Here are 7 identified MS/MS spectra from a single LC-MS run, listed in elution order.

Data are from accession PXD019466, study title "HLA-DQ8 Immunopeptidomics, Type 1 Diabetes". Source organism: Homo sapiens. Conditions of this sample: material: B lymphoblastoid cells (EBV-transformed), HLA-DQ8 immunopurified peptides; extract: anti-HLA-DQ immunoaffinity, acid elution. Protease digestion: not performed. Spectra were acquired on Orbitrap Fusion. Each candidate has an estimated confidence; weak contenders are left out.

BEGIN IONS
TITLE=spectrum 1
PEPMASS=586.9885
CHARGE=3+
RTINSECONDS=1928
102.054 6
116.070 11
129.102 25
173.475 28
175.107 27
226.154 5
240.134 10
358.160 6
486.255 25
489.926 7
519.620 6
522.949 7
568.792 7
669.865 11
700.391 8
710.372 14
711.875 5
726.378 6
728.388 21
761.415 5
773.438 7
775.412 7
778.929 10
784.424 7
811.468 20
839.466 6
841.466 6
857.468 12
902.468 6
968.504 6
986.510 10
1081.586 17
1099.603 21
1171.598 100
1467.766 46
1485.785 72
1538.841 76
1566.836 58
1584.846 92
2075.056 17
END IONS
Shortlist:
1. EKKEQTIEIKEEVVG	90%
Annotation:
- 175.11: y2
- 773.44: y7
- 902.47: y8
- 857.47: b7
- 986.51: b8
- 1099.60: b9
- 1485.79: b12
- 1584.85: b13
- 240.13: b2-H2O
- 726.38: b6-H2O
- 839.47: b7-H2O
- 968.50: b8-H2O
- 1081.59: b9-H2O
- 669.87: b11-H2O++
- 1467.77: b12-H2O
- 1566.84: b13-H2O
- 784.42: b13-NH3++
- 102.05: a1
- 358.16: int. EEV
- 486.26: int. KEEV

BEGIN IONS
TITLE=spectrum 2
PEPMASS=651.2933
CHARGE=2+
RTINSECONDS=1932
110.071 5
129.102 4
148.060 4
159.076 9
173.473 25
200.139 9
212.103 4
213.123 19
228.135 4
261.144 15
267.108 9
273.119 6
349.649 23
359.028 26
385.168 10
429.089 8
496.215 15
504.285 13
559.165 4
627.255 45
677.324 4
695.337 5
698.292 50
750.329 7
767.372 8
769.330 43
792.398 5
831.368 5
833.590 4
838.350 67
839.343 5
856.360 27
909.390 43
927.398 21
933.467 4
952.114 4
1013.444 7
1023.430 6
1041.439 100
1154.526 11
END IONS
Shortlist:
1. HESAAMAASANIE	99%
Annotation:
- 148.06: y1
- 261.14: y2
- 267.11: b2
- 496.22: b5
- 627.26: b6
- 698.29: b7
- 349.65: b7++
- 769.33: b8
- 385.17: b8++
- 856.36: b9
- 927.40: b10
- 1041.44: b11
- 1154.53: b12
- 838.35: b9-H2O
- 909.39: b10-H2O
- 1023.43: b11-H2O
- 1013.44: a11
- 159.08: int. SA
- 200.14: int. NI-CO
- 228.14: int. NI
- 273.12: int. SAN
- 110.07: imm(H)

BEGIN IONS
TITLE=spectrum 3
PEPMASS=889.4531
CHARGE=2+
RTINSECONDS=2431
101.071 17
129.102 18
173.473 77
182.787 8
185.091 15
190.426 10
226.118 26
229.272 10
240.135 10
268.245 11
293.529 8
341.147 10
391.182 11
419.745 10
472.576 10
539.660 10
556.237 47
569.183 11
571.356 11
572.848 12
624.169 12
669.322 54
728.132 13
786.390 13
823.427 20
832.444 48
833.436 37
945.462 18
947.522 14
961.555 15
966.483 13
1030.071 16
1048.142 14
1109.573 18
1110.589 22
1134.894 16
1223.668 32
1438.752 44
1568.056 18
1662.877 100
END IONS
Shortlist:
1. DPQSGALYISKVQKED	90%
Annotation:
- 391.18: y3
- 833.44: y7
- 1109.57: y9
- 1662.88: y15
- 341.15: b3
- 556.24: b6
- 669.32: b7
- 945.46: b9
- 823.43: y15-NH3++
- 185.09: a2
- 101.07: imm(Q)

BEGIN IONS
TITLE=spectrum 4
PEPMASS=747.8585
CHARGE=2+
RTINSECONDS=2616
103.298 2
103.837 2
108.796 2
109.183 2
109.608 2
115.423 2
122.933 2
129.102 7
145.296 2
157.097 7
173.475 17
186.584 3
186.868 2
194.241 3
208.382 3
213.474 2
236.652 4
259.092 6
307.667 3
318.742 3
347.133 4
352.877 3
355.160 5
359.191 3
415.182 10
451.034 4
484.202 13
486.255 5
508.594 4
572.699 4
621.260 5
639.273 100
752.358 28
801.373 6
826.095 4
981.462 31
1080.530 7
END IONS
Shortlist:
1. GVEEVTQIPQEEH	90%
Annotation:
- 639.27: y5
- 752.36: y6
- 981.46: y8
- 1080.53: y9
- 157.10: b2
- 415.18: b4
- 621.26: y5-H2O
- 129.10: a2
- 259.09: int. EE
- 355.16: int. PQE
- 484.20: int. PQEE

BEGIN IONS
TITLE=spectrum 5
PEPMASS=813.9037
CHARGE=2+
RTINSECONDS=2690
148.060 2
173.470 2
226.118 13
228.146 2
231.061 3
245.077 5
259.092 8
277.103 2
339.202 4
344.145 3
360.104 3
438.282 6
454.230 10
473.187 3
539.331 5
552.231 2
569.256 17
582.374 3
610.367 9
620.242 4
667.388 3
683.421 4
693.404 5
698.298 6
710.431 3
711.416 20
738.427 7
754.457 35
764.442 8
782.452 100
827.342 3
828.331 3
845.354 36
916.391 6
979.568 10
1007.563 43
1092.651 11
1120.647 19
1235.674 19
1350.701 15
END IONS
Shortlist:
1. RAPLTATAPQLDDEE	99%
Annotation:
- 148.06: y1
- 277.10: y2
- 620.24: y5
- 845.35: y7
- 916.39: y8
- 228.15: b2
- 438.28: b4
- 539.33: b5
- 610.37: b6
- 711.42: b7
- 782.45: b8
- 1007.56: b10
- 1120.65: b11
- 1235.67: b12
- 1350.70: b13
- 259.09: y2-H2O
- 827.34: y7-H2O
- 828.33: y7-NH3
- 693.40: b7-H2O
- 764.44: b8-H2O
- 582.37: a6
- 683.42: a7
- 754.46: a8
- 979.57: a10
- 1092.65: a11
- 226.12: int. PQ
- 231.06: int. DD
- 245.08: int. DE
- 339.20: int. PQL
- 344.15: int. LDD
- 360.10: int. DDE
- 454.23: int. PQLD
- 473.19: int. LDDE
- 569.26: int. PQLDD
- 698.30: int. PQLDDE

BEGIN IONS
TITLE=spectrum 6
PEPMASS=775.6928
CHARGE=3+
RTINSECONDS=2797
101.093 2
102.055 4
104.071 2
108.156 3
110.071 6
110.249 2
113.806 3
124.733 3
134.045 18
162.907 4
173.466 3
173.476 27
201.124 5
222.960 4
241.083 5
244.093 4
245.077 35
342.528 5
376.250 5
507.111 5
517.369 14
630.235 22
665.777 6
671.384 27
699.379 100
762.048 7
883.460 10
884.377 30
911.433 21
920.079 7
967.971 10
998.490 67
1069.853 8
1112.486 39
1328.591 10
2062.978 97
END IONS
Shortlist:
1. SLDRNLPSDSQDLGQHGLEED	90%
Annotation:
- 134.05: y1
- 884.38: y8
- 1112.49: y10
- 201.12: b2
- 699.38: b6
- 883.46: b8
- 998.49: b9
- 2062.98: b19
- 245.08: y2-H2O
- 671.38: a6
- 244.09: int. QD
- 630.24: int. PSDSQD
- 102.06: imm(E)
- 110.07: imm(H)

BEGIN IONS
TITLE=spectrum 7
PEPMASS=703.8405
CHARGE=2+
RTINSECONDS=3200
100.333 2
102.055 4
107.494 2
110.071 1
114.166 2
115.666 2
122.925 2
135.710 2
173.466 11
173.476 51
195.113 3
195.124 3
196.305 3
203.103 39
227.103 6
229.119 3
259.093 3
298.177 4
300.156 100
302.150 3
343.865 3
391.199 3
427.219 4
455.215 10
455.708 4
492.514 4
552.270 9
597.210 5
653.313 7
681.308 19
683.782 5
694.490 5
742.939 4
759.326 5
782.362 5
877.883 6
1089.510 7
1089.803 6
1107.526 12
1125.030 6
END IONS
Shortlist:
1. EPVTPEPEVEPPS	85%
Annotation:
- 203.10: y2
- 300.16: y3
- 227.10: b2
- 427.22: b4
- 653.31: b6
- 1107.53: b10
- 1089.51: b10-H2O
- 102.06: a1
- 298.18: a3
- 195.11: int. PP
- 229.12: int. EV
- 455.22: int. EPEV
- 552.27: int. PEPEV
- 681.31: int. PEPEVE